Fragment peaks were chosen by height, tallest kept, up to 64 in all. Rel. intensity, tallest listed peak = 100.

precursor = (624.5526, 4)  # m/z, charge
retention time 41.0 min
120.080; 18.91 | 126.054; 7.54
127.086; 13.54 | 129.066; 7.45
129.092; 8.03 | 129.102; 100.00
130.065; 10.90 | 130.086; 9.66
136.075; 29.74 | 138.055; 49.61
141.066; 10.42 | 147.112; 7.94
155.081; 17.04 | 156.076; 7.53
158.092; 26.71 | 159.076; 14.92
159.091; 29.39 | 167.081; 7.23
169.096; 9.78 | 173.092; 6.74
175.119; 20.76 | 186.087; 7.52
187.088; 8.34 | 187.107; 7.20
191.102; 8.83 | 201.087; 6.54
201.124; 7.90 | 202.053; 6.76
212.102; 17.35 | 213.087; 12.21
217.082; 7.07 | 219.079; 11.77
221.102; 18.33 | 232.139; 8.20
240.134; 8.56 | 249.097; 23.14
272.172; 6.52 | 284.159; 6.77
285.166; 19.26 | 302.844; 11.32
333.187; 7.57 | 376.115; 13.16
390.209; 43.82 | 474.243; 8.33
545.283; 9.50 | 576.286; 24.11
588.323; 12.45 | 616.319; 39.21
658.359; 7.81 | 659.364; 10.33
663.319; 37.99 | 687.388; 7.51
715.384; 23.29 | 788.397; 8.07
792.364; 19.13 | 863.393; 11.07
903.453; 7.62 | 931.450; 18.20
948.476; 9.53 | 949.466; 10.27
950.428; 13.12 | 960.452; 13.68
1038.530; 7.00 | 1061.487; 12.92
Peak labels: y1 +R = 175.119; y2 +G = 232.139; y3 +T = 333.187; y4 +G = 390.209; y5 +W = 576.286; y6 +S = 663.319; y7 +E = 792.364; y8 +A = 863.393; y9 +S = 950.428; b2 +RQ = 285.166; b4 +PY = 545.283; b5 +A = 616.319; b6 +V = 715.384; b8 +SE = 931.450; b18²⁺ = 960.452; y1-NH3 = 158.092; a5 = 588.323; a6 = 687.388; Imm-Y = 136.075; Imm-W = 159.091
ID: RQPYAVSEKAGEQTSAESWGTGR
Certainty: 99%
PTMs: none; Monoisotopic mass: 2494.1837 Da; Explained intensity: 42%; Bond coverage: 14 of 22; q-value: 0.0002

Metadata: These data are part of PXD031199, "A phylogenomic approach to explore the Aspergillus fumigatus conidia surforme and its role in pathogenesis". Conditions of this sample: material: conidial surface peptides (trypsin shaving); medium: potato dextrose agar. The protease used was trypsin. The experiment used Q Exactive HF as its mass spectrometer.